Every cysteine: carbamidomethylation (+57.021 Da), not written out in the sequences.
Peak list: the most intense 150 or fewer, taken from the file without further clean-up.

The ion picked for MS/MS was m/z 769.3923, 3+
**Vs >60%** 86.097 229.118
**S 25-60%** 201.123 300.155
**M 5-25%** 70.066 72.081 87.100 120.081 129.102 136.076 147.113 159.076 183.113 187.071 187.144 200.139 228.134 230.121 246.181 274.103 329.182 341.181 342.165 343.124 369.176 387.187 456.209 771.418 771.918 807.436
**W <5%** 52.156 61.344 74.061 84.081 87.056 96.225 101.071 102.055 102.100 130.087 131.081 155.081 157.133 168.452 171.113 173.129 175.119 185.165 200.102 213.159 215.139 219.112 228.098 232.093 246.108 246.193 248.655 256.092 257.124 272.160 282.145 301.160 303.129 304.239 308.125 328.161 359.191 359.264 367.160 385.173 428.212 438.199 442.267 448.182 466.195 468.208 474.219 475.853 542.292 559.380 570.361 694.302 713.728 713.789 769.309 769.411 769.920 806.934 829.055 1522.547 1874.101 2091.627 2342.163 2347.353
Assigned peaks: immonium P 70.066 | immonium V 72.081 | y1^2 74.061 | immonium K-17 84.081 | immonium L/I 86.097 | immonium L/I+i 87.100 | immonium Q 101.071 | y1-18 129.102 | y1-17 130.087 | int. AS-28 131.081 | immonium Y 136.076 | y1 147.113 | int. AS 159.076 | int. LV-28 185.165 | int. DA 187.071 | int. IT-28 187.144 | int. AQ 200.102 | a2 201.123 | int. LV 213.159 | int. IT 215.139 | int. ASS-18 228.098 | b2 229.118 | b2+i 230.121 | int. SSG 232.093 | int. ASS 246.108 | y2 246.181 | int. DAS-18 256.092 | int. GAQ 257.124 | a3 272.160 | int. DAS 274.103 | b3-18 282.145 | b3 300.155 | b3+i 301.160 | int. ASSG 303.129 | int. SGY 308.125 | int. AGAQ 328.161 | a4 359.191 | y3 359.264 | b4-18 369.176 | b4 387.187 | b5-18 456.209 | b5 474.219 | y5 559.380 | b7 694.302 | y14^2 771.418 | y14^2+i 771.918 | y15^2 806.934 | y15^2+i 807.436
Candidate peptides:
1. LDASSGYAGAQITPHYDSLLVK | 0.90
Monoisotopic mass: 2305.1590 Da; Error: -1.7 ppm; Backbone bonds with an ion: 10 of 21; Protein: Pyruvate carboxylase (CNAG_05907, J9VP17); Protein positions: 424-445; Species: Cryptococcus neoformans; Order not fixed by the main ion series: L1-D2, G6-Y7, G9-D17, S18-L19

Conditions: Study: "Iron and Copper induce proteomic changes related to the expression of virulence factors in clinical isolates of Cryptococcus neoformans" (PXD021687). Taxon: Cryptococcus neoformans VNI. The sample: strain: clinical isolate 2807 (VNI); material: cytoplasmic protein extract of yeast cells; medium: minimal medium. The peptides come from proteins digested with trypsin. Instrument used: Q Exactive HF.